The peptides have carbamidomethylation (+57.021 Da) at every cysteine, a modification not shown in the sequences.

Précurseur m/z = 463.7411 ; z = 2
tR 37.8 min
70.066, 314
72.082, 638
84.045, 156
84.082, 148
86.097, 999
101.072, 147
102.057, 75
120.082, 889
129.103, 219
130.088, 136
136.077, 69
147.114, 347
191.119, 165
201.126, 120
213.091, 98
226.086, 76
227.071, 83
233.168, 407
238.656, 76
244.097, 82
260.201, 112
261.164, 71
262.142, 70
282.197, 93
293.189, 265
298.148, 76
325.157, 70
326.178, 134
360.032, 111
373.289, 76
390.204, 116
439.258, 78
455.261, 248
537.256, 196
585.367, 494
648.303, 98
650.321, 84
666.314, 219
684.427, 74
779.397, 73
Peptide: FLENFEK 0.90
Modifications: none; Molecular formula: C44H63N9O13; Calculated monoisotopic mass: 925.4545 Da; Matched intensity: 49%; Backbone bonds with an ion: 4 of 6; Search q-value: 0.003; Observed mass: 925.468 Da; Peptide ends: one end was not made by the enzyme; Order not fixed by the main ion series: N4-E6
What each peak is: y1 147.11; y5 666.31; y6 779.40; b2 261.16; b3 390.20; y1-H2O 129.10; y1-NH3 130.09; y5-H2O 648.30; a2 233.17; imm E-H2O 84.05; imm K-NH3 84.08; imm L/I 86.10; imm E 102.06; imm F 120.08

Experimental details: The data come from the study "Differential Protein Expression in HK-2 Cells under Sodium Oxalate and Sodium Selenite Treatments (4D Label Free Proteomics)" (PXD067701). Sampled organism(s): Homo sapiens. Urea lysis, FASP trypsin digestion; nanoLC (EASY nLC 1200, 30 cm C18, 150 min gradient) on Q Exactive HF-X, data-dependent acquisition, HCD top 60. Conditions of this sample: strain: HK-2; material: cells. Cleavage enzyme: trypsin. Fragmented using HCD.